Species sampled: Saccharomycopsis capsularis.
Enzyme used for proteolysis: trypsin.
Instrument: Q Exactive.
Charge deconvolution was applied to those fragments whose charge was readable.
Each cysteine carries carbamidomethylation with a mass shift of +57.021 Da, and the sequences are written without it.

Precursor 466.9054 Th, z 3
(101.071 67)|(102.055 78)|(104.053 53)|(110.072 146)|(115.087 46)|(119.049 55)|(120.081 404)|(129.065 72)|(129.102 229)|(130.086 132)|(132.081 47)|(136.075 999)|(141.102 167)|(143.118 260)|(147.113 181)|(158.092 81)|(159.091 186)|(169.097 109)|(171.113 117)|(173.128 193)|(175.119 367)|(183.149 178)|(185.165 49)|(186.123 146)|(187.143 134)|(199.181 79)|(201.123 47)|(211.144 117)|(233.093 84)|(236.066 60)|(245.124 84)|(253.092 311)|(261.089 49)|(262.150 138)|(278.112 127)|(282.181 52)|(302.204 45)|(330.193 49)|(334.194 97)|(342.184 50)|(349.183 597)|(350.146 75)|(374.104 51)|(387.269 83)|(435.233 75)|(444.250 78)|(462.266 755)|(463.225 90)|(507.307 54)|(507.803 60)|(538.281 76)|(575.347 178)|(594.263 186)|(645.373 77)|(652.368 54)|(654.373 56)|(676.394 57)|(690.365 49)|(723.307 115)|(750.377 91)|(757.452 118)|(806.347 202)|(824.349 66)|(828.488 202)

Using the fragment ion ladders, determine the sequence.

Given a precursor m/z of 466.9054 and a charge of 3+, the neutral mass equals 1397.694 Da.

y ladder as read from the C-terminus, with water plus a proton (19.018) as the base:
y1 175.119: +156.101 = R
y2 262.150: +87.031 = S
y3 349.183: +87.033 = S
y4 462.266: +113.083 = L/I
y5 575.347: +113.081 = L/I
y6 676.394: +101.047 = T
Remainder from the last y ion to MH+: 722.31 = residues left unassigned

Here is the b series, read from the N-terminus and starting from a proton (1.007):
b2 253.092: +252.085 = a mass that would fit D + H
b3 350.146: +97.054 = P
b4 463.225: +113.079 = L/I
b5 594.263: +131.038 = M
b6 723.307: +129.044 = E
b7 824.349: +101.042 = T

These steps get as far as <gap 252.085>PLMETLLSSR, leaving the gaps open. L stands for leucine or isoleucine, which have the same mass.

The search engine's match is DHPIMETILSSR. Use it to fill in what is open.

- DH: calculated 252.086, observed 252.085
The peptide's calculated mass is 1397.697 Da.

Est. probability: 0.99
What each peak is: y1 = 175.119 | y2 = 262.150 | y3 = 349.183 | y4 = 462.266 | y5 = 575.347 | y6 = 676.394 | b2 = 253.092 | b3 = 350.146 | b4 = 463.225 | b5 = 594.263 | b6 = 723.307 | b7 = 824.349 | y1-NH3 = 158.092 | y2-NH3 = 245.124 | y4-H2O = 444.250 | y6-NH3++ = 330.193 | b7-H2O = 806.347 | a4 = 435.233 | int PIM = 342.184 | imm. E = 102.055 | imm. M = 104.053 | imm. H = 110.072